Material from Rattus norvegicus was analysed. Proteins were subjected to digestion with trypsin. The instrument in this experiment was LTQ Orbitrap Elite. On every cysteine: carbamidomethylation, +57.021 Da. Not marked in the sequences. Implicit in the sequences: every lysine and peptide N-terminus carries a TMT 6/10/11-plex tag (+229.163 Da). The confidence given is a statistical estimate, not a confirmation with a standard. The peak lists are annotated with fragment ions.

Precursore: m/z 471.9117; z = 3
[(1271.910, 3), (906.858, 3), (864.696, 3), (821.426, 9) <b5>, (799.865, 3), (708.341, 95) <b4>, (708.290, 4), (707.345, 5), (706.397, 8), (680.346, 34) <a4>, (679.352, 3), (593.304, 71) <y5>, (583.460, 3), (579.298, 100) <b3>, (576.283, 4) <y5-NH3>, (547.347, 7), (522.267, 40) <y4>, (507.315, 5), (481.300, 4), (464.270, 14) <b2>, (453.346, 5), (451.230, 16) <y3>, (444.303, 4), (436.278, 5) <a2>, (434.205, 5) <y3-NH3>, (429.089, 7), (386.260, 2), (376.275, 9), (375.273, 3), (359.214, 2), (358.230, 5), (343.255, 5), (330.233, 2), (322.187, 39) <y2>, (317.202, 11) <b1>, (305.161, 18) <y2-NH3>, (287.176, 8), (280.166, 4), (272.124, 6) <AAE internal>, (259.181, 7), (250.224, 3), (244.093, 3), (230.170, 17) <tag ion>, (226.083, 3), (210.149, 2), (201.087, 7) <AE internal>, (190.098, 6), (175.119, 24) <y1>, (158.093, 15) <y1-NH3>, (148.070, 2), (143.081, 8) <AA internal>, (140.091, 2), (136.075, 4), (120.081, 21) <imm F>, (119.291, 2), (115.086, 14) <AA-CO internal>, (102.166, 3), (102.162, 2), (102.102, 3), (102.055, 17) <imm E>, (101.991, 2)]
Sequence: SFDEIAAEFR, secure, 99%
Modifications: only the fixed ones
Calculated mass: 1412.7139 Da
Bond coverage: 9 of 9
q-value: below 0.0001
Precursor neutral mass: 1412.713 Da
Residues whose order the peaks leave open: none